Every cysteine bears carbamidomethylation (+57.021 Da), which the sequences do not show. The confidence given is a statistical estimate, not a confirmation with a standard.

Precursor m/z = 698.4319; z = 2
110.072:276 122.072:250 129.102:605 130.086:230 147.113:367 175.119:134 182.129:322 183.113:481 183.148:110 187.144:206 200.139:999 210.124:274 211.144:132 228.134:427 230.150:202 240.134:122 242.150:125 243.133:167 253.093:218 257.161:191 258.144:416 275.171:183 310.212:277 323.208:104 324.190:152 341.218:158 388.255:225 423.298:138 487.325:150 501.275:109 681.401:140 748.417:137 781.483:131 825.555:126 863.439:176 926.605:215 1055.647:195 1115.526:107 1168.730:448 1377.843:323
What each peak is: 129.102 y1-H2O, 130.086 y1-NH3, 147.113 y1, 183.148 int(PI-CO), 200.139 a2, 210.124 b2-H2O, 211.144 int(PI), 228.134 b2, 230.150 int(TK), 242.150 int(LQ), 243.133 int(LE), 257.161 y2-H2O, 258.144 y2-NH3, 275.171 y2, 310.212 int(PIV), 323.208 b3-H2O, 324.190 b3-NH3, 341.218 b3, 388.255 y3, 423.298 int(PIVL), 487.325 y4, 825.555 y7, 926.605 y8, 1055.647 y9, 1168.730 y10
Leading candidate: QVLETKPIVLQK 99%
PTMs: none | Formula: C64H114N16O18 | Calculated mass: 1394.8497 Da | Mass error: -0.3 ppm | Backbone bonds with an ion: 8 of 11 | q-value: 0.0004 | Precursor neutral mass: 1394.849 Da | Stretches of unproven order: Q1-V2, K6-I8

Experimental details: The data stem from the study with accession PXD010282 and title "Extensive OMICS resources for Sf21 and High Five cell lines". The study covers Spodoptera frugiperda and Trichoplusia ni. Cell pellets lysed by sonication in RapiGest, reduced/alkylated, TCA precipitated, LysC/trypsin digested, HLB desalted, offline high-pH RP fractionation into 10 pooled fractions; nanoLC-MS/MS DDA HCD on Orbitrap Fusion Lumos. Proteolysis was carried out with trypsin. Fragments with a clear isotope pattern were recalculated as singly charged ions.